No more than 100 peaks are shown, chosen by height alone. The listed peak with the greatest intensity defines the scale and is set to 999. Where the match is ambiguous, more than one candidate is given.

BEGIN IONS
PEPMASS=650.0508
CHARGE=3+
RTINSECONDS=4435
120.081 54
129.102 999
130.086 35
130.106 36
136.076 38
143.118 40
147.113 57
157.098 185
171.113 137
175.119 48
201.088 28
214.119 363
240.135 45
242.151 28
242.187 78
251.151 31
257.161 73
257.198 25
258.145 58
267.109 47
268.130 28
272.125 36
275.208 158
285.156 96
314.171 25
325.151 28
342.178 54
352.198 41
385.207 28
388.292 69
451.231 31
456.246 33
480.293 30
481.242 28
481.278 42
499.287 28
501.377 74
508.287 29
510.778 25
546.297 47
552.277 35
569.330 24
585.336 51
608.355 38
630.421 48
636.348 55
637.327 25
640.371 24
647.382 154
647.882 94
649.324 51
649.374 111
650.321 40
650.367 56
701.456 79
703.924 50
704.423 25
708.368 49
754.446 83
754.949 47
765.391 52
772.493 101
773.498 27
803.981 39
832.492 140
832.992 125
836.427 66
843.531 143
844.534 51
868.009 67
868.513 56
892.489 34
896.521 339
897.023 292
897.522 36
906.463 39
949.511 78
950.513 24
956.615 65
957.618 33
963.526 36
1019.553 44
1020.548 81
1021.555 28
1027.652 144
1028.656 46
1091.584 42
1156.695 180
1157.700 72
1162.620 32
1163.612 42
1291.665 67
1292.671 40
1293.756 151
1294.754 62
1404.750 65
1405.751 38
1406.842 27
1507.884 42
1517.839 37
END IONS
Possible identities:
1. [+43.0058]-IGAGVTLHEALAAAELLKK (confidence 0.99)
Formula: C87H150N24O26; Calculated monoisotopic mass: 1947.1153 Da; Intensity explained: 73%; Bond coverage: 18 of 18; Taxon: Homo sapiens; Observed mass: 1947.131 Da
Annotated peaks: 129.102 a1, 130.086 y1-NH3, 130.106 a1 isotope, 147.113 y1, 157.098 b1, 201.088 int EA, 214.119 b2, 240.135 int GVT-H2O, 242.187 int LK, 251.151 int LH, 257.161 a3, 257.198 y2-H2O, 258.145 int GVT, 267.109 int HE, 272.125 int AAE, 275.208 y2, 285.156 b3, 314.171 int EAL, 342.178 b4, 352.198 int TLH, 385.207 int EALA, 388.292 y3, 451.231 int LHEA, 481.242 int TLHE, 501.377 y4, 630.421 y5, 647.382 y12++, 647.882 y12++ isotope, 701.456 y6, 703.924 y13++, 704.423 y13++ isotope, 754.446 y14++, 754.949 y14++ isotope, 772.493 y7, 773.498 y7 isotope, 803.981 y15++, 832.492 y16++, 832.992 y16++ isotope, 843.531 y8, 844.534 y8 isotope, 868.009 y17++, 868.513 y17++ isotope, 896.521 y18++, 897.023 y18++ isotope, 897.522 y18++ 2nd isotope, 956.615 y9, 957.618 y9 isotope, 1027.652 y10, 1028.656 y10 isotope, 1156.695 y11, 1157.700 y11 isotope, 1293.756 y12, 1294.754 y12 isotope, 1406.842 y13, 1507.884 y14

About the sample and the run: The sample derives from Homo sapiens. Experimental condition: clinical group: histologically normal; time: adult; material: natural killer cells; extract: basic reversed-phase peptide fractionation; method: basic reversed-phase fractionation, LTQ Orbitrap Elite; fraction: 14. The experiment used HCD for fragmentation.